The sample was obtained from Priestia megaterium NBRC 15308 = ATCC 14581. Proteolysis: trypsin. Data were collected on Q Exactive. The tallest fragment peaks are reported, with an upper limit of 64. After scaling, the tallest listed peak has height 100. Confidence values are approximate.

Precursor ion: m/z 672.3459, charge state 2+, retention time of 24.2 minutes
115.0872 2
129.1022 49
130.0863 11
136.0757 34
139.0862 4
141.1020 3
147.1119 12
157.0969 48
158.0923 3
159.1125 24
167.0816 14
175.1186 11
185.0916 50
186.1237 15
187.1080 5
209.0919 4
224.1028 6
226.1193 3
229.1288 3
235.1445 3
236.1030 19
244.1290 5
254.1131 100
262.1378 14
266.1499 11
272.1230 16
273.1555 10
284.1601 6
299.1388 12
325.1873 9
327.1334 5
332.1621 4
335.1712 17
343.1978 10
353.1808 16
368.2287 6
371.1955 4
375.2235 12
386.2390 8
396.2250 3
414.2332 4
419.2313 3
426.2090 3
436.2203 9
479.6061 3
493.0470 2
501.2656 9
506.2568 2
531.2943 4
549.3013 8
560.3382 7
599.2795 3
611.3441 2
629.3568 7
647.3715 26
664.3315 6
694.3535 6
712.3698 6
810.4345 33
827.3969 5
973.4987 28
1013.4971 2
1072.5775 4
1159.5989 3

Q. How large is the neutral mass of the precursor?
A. The value is 1342.677 Da, the product of (m/z − 1.00728) and 2.

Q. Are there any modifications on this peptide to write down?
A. Negative.

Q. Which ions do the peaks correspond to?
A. y1 = 147.1119; y2 = 262.1378; y3 = 375.2235; y5 = 560.3382; y6 = 647.3715; y7 = 810.4345; y8 = 973.4987; y9 = 1072.5775; y10 = 1159.5989; b2 = 185.0916; b3 = 272.1230; b4 = 371.1955; y1-H2O = 129.1022; y1-NH3 = 130.0863; y6-H2O = 629.3568; b2-H2O = 167.0816; b3-H2O = 254.1131; b4-H2O = 353.1808; a2 = 157.0969; a3 = 244.1290; a4 = 343.1978; int(SV-CO) = 159.1125; int(GK) = 186.1237; int(SV) = 187.1080; int(PSV-H2O) = 266.1499; int(SGK) = 273.1555; int(PSV) = 284.1601; int(YY-CO) = 299.1388; int(YY) = 327.1334; int(SGKL) = 386.2390; int(GKLD) = 414.2332; int(YSGK) = 436.2203; Y immonium = 136.0757

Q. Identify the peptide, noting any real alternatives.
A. SPSVYYSGKLDK
Confidence: very strong

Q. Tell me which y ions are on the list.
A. y1, y2, y3, y5, y6, y7, y8, y9 and y10.